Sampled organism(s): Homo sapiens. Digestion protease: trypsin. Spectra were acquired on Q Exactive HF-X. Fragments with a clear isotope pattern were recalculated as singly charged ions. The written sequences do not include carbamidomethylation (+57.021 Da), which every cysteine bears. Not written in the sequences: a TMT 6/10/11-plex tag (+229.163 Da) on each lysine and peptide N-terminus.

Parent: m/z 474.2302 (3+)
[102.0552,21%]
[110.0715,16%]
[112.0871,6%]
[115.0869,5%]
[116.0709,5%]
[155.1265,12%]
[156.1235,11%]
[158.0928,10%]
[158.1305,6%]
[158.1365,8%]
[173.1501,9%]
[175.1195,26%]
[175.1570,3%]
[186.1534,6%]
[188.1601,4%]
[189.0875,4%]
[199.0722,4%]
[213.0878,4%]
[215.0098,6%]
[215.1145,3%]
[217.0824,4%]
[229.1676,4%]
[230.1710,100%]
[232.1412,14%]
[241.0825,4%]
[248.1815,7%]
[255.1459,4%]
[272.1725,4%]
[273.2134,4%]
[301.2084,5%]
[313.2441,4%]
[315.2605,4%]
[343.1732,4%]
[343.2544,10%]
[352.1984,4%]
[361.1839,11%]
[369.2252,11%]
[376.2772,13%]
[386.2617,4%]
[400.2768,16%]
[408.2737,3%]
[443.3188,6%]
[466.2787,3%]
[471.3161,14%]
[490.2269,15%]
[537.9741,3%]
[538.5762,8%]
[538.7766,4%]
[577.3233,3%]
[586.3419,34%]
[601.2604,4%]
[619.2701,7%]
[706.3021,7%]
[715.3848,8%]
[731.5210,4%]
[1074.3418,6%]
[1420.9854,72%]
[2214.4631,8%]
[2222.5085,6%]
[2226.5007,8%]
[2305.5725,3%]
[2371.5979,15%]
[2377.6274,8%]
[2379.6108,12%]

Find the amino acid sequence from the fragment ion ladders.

The precursor appears at m/z 474.2302 with charge 3+; its neutral mass is 1419.669 Da.

y series | from C-terminus | start H2O + H+ (19.018):
y1 175.1195: +156.1017 = R
y2 232.1412: +57.0217 = G
y3 361.1839: +129.0427 = E
y4 490.2269: +129.0430 = E
y5 619.2701: +129.0432 = E
y6 706.3021: +87.0320 = S
Last y ion to MH+: 714.37 = an unresolved gap

We read the b series from the N-terminus, starting from a proton (1.007):
b1 343.2544: +342.2471 = L/I with the terminal +229.16
b2 400.2768: +57.0224 = G
b3 471.3161: +71.0393 = A
b4 586.3419: +115.0258 = D
b5 715.3848: +129.0429 = E

Result: LGADESEEEGR, 1419.668 Da (calculated). The ladders do not distinguish L from I.

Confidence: 99%
Fragment ions: E immonium 102.0552, R-NH3 immonium 112.0871, y1-NH3 158.0928, y1 175.1195, y2-NH3 215.1145, whole tag 230.1710, y2 232.1412, a1 315.2605, y3-H2O 343.1732, b1 343.2544, y3 361.1839, b2 400.2768, a3 443.3188, b3 471.3161, y4 490.2269, b4 586.3419, y5-H2O 601.2604, y5 619.2701, y6 706.3021, b5 715.3848